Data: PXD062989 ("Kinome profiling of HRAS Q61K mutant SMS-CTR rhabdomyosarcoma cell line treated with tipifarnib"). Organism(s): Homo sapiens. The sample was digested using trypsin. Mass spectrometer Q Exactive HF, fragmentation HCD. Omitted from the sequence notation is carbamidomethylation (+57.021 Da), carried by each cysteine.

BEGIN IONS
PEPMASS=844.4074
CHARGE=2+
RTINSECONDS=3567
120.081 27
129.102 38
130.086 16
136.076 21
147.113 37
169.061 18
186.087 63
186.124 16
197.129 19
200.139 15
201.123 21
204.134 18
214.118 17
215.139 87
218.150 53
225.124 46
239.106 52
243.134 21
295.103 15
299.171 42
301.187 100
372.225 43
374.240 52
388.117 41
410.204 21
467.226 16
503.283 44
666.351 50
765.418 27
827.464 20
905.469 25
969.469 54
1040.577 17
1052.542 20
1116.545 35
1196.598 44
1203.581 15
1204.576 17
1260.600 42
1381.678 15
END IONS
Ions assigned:
147.11 y(1)
218.15 y(2)
374.24 y(4)
503.28 y(5)
666.35 y(6)
765.42 y(7)
969.47 y(9)
1116.55 y(10)
1203.58 y(11)
1260.60 y(12)
243.13 b(2)
129.10 y(1)-H2O
130.09 y(1)-NH3
200.14 y(2)-H2O
201.12 y(2)-NH3
905.47 y(9)-CH4SO
1052.54 y(10)-CH4SO
1196.60 y(12)-CH4SO
1381.68 y(14)-CH4SO
225.12 b(2)-H2O
410.20 b(4)-H2O
467.23 b(5)-H2O
215.14 a(2)
186.09 int GQ
299.17 int LGQ
120.08 immonium F
136.08 immonium Y
1204.58 y(11) isotope
Proposed sequence: ELGQGSFGM[Oxidation]VYEGVAK (99%)
Monoisotopic mass: 1686.7923 Da
Precursor mass error: +4.7 ppm
Matched intensity: 72%
From protein: Insulin-like growth factor 1 receptor (IGF1R, P08069)
Species: Homo sapiens
Order not shown by the fragments: E1-L2, G3-Q4, G8-M9, G13-V14
Further peaks fit a co-eluting peptide: EEM[Oxidation]SQLTGQNSGDVNVEINVAPGK, 3+, precursor 844.73. Ions: y(2) 204.13, y(3) 301.19, y(4) 372.23, y(8) 827.46, y(10) 1040.58